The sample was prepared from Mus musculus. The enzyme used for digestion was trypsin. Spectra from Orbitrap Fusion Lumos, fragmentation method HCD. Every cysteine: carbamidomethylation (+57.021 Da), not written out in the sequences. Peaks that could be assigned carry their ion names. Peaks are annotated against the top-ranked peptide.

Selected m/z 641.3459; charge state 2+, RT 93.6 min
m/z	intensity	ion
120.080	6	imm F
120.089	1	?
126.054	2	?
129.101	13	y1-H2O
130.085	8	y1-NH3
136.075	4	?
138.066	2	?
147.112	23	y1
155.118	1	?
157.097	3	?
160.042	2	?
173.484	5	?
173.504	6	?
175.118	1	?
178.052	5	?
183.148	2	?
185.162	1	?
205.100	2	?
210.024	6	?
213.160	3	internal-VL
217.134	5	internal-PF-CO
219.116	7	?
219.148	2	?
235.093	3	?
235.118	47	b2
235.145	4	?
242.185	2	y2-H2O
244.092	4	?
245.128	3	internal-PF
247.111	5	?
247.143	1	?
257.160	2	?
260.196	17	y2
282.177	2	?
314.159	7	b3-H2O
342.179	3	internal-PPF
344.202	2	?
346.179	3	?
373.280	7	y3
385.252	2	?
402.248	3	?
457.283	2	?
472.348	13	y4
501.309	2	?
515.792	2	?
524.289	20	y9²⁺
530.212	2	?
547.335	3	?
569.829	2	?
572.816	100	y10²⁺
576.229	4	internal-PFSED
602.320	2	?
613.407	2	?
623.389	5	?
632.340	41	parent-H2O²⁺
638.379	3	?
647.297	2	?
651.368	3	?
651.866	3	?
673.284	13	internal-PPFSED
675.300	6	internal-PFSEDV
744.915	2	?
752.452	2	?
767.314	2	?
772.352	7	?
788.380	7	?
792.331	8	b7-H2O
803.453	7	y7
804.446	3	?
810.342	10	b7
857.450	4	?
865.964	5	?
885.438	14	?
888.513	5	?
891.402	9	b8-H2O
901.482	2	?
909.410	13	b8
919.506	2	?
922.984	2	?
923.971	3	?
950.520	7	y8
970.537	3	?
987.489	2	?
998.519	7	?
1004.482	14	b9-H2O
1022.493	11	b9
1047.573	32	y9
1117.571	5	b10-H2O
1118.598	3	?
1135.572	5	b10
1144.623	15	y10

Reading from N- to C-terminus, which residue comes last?
Lysine [K].

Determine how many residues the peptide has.
A total of 11 residues.

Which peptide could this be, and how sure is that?
HPPFSEDVLLK - high, 99%

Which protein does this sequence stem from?
Sorting nexin-8 (Snx8, Q8CFD4), residues 157 to 167.

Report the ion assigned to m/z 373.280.
Peak m/z 373.280 -> y3: the last 3 residues (LLK), charge 1+.

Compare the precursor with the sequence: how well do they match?
The error is +0.6 ppm relative to the theoretical m/z of 641.3455.

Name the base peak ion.
Ion y10²⁺ is the peak at m/z 572.816: the last 10 residues (PPFSEDVLLK), charge 2+.